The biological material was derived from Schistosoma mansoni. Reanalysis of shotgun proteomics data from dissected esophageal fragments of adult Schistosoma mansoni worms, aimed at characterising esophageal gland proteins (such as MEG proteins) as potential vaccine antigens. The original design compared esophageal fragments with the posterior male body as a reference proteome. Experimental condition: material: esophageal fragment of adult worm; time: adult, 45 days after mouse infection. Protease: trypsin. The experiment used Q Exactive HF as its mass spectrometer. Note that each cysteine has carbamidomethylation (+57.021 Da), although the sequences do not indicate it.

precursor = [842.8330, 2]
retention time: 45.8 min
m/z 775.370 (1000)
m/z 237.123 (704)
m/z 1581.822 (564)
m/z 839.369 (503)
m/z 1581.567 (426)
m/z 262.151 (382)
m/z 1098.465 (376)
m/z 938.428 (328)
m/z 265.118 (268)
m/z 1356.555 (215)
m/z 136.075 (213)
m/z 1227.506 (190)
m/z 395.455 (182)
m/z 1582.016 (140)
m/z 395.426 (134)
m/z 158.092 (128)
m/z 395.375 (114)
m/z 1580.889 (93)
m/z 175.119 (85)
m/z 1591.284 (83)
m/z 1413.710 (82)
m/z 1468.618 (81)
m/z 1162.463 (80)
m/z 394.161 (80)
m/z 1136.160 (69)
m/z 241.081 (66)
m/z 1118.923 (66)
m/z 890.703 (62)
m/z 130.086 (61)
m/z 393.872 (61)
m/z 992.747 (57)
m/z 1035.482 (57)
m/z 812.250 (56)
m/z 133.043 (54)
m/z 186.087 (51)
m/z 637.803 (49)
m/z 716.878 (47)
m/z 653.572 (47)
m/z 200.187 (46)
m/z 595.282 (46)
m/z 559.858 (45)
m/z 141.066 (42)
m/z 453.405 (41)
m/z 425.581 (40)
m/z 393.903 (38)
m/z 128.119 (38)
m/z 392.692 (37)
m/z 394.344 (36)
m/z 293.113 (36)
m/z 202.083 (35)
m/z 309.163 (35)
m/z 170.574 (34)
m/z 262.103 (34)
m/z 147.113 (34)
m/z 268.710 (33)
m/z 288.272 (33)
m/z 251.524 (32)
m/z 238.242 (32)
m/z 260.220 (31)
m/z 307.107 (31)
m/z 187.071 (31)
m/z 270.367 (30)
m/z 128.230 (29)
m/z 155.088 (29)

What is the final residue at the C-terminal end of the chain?
R, arginine.

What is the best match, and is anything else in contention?
TYEECYPM[Oxidation]FADSR 0.99

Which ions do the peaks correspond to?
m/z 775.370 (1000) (y7-CH4SO+)
m/z 237.123 (704) (a2+)
m/z 1581.822 (564) (?)
m/z 839.369 (503) (y7+)
m/z 1581.567 (426) (?)
m/z 262.151 (382) (y2+)
m/z 1098.465 (376) (y9-CH4SO+)
m/z 938.428 (328) (?)
m/z 265.118 (268) (b2+)
m/z 1356.555 (215) (y11-CH4SO+)
m/z 136.075 (213) (Y immonium)
m/z 1227.506 (190) (y10-CH4SO+)
m/z 395.455 (182) (?)
m/z 1582.016 (140) (?)
m/z 395.426 (134) (?)
m/z 158.092 (128) (y1-NH3+)
m/z 395.375 (114) (?)
m/z 1580.889 (93) (?)
m/z 175.119 (85) (y1+)
m/z 1591.284 (83) (?)
m/z 1413.710 (82) (?)
m/z 1468.618 (81) (?)
m/z 1162.463 (80) (y9+)
m/z 394.161 (80) (b3+)
m/z 1136.160 (69) (?)
m/z 241.081 (66) (?)
m/z 1118.923 (66) (?)
m/z 890.703 (62) (?)
m/z 130.086 (61) (?)
m/z 393.872 (61) (?)
m/z 992.747 (57) (?)
m/z 1035.482 (57) (?)
m/z 812.250 (56) (?)
m/z 133.043 (54) (C(cam) immonium)
m/z 186.087 (51) (?)
m/z 637.803 (49) (?)
m/z 716.878 (47) (?)
m/z 653.572 (47) (?)
m/z 200.187 (46) (?)
m/z 595.282 (46) (y5+)
m/z 559.858 (45) (?)
m/z 141.066 (42) (?)
m/z 453.405 (41) (?)
m/z 425.581 (40) (?)
m/z 393.903 (38) (?)
m/z 128.119 (38) (?)
m/z 392.692 (37) (?)
m/z 394.344 (36) (?)
m/z 293.113 (36) (?)
m/z 202.083 (35) (?)
m/z 309.163 (35) (?)
m/z 170.574 (34) (?)
m/z 262.103 (34) (?)
m/z 147.113 (34) (?)
m/z 268.710 (33) (?)
m/z 288.272 (33) (?)
m/z 251.524 (32) (?)
m/z 238.242 (32) (?)
m/z 260.220 (31) (?)
m/z 307.107 (31) (?)
m/z 187.071 (31) (?)
m/z 270.367 (30) (?)
m/z 128.230 (29) (?)
m/z 155.088 (29) (?)

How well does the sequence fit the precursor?
Calculated m/z: 842.8345; error: -1.8 ppm.